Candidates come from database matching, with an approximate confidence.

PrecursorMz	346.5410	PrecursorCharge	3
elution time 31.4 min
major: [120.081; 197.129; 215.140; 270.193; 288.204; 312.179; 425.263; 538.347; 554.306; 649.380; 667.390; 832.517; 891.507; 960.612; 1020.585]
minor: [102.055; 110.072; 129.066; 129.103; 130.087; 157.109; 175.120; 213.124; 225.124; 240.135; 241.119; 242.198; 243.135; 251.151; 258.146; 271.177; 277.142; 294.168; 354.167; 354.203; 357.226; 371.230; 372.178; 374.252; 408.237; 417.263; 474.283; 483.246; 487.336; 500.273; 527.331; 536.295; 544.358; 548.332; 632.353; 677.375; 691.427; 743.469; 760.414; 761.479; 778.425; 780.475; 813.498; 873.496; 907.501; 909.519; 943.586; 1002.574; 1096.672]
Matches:
1. KEIELHRI: near certain
PTMs: none
Monoisotopic mass: 1036.6029 Da
Precursor error: -1.7 ppm
Intensity explained: 62%
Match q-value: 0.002
Source protein: Serine/threonine-protein kinase PLK2 (PLK2, Q9NYY3)
Position in protein: 129-136
Observed mass: 1036.601 Da
Residues whose order the peaks leave open: R7-I8
Peak assignments: [(102.06, "immonium E"), (110.07, "immonium H"), (215.14, "internal EI-CO"), (225.12, "internal EI-H2O"), (240.14, "b2-H2O"), (241.12, "b2-NH3"), (243.14, "internal EI"), (251.15, "internal LH"), (258.15, "b2"), (270.19, "y2-H2O"), (271.18, "y2-NH3"), (288.20, "y2"), (294.17, "internal HR"), (354.17, "internal EIE-H2O"), (354.20, "b3-NH3"), (371.23, "b3"), (372.18, "internal EIE"), (408.24, "y3-NH3"), (425.26, "y3"), (483.25, "b4-NH3"), (500.27, "b4"), (536.30, "internal ELHR"), (538.35, "y4"), (649.38, "y5-H2O"), (667.39, "y5"), (780.48, "y6"), (891.51, "y7-H2O"), (909.52, "y7")]

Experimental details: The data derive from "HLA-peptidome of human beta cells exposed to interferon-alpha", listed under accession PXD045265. Taxon: Homo sapiens. No digest: the peptides were measured without adding a protease. Run on Q Exactive HF.